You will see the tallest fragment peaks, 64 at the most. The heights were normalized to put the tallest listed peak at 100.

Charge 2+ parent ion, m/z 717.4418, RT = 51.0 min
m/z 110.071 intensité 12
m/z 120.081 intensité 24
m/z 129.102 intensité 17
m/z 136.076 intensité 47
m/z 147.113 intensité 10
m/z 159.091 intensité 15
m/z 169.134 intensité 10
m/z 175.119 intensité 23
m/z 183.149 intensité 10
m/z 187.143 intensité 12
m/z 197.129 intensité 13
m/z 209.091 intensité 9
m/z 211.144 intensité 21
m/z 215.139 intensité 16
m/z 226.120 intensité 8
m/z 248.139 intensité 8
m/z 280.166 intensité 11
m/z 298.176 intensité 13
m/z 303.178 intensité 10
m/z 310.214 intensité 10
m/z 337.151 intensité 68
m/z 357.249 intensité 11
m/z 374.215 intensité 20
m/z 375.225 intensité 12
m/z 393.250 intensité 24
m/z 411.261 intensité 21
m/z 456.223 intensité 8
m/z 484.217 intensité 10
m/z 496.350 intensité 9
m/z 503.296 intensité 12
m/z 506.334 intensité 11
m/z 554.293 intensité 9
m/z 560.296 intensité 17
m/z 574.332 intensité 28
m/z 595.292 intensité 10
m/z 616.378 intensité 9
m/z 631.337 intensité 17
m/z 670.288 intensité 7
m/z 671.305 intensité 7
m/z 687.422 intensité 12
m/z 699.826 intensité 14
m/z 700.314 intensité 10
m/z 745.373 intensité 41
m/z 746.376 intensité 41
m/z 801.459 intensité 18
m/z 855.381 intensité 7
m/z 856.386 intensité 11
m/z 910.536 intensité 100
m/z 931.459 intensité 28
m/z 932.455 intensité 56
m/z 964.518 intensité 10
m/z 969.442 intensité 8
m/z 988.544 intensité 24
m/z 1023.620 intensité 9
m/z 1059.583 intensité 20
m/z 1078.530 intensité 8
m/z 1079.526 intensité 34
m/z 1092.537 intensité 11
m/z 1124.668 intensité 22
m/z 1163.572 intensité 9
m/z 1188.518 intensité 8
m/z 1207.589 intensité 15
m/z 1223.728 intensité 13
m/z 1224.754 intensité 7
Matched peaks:
ion	m/z
y1-H2O	129.102
y1	147.113
a2	183.149
b2	211.144
internal-PVT-H2O	280.166
internal-PVT	298.176
b3	310.214
y3	357.249
b4-H2O	393.250
b4	411.261
b5-H2O	506.334
internal-PVQTQ	554.293
y8	910.536
y9	1023.620
y10	1124.668
y11	1223.728
ID: LPVTIPVQTQPLK, almost certain
Modified residues: none
Formula: C67H116N16O18
Monoisotopic mass: 1432.8654 Da
Explained intensity: 27%
Backbone bonds with an ion: 6 of 12
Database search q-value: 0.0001
Likely interfering peptide: LTLDAGHDDSYYNLAQSLR, charge 3, m/z 718.01; its peaks: y1 175.119, b2 215.139, y4 503.296, y5 574.332, y7 801.459, y8 964.518, b11 1188.518

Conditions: The sample originates from Scophthalmus maximus. Sample details: material: liver lipid droplets; time: 48 hours post-injection; treatment: PBS injection (control). Digestion of the proteins employed trypsin. Measured on Q Exactive HF (HCD).